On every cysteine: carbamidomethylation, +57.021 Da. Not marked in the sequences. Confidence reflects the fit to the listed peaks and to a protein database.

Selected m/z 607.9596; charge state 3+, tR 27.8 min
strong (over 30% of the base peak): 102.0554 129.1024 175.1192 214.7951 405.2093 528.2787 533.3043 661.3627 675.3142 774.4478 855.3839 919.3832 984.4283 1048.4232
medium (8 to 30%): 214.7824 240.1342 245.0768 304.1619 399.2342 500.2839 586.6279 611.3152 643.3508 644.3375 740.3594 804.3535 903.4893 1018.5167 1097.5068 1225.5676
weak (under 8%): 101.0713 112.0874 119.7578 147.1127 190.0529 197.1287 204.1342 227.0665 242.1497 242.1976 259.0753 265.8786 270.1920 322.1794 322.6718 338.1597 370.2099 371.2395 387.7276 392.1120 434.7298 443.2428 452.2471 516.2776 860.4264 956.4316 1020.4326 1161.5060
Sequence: RIEEM(ox)EDELQKTER [99%]
Precursor error: -0.3 ppm
Intensity explained: 84%
Species: Homo sapiens
Observed mass: 1820.857 Da
Assigned peaks:
y1	175.1192
y2	304.1619
y3	405.2093
y4	533.3043
y5	661.3627
y6	774.4478
y6++	387.7276
y7	903.4893
y7++	452.2471
y8	1018.5167
b2	270.1920
b3	399.2342
b4	528.2787
b5	675.3142
b5++	338.1597
b6	804.3535
b7	919.3832
b8	1048.4232
b9	1161.5060
y4-NH3	516.2776
y5-H2O	643.3508
y5-NH3	644.3375
y5-H2O++	322.1794
y5-NH3++	322.6718
y7-H2O++	443.2428
b5-CH4SO	611.3152
b6-CH4SO	740.3594
b7-CH4SO	855.3839
b8-CH4SO	984.4283
b9-CH4SO	1097.5068
b10-CH4SO	1225.5676
a2	242.1976
a3	371.2395
a4	500.2839
a8	1020.4326
precursor-CH4SO+++	586.6279
ED-H2O internal	227.0665
LQ internal	242.1497
ED internal	245.0768
M(ox)ED internal	392.1120
immonium Q	101.0713
immonium E	102.0554
immonium R-NH3	112.0874

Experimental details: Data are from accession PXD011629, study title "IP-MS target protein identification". Sample details: material: SDS-PAGE gel band of immunoprecipitate; treatment: immunoprecipitation with monoclonal antibody; extract: antibody pull-down, in-gel digest. Protein cleavage by trypsin. Fragment ions were generated by HCD.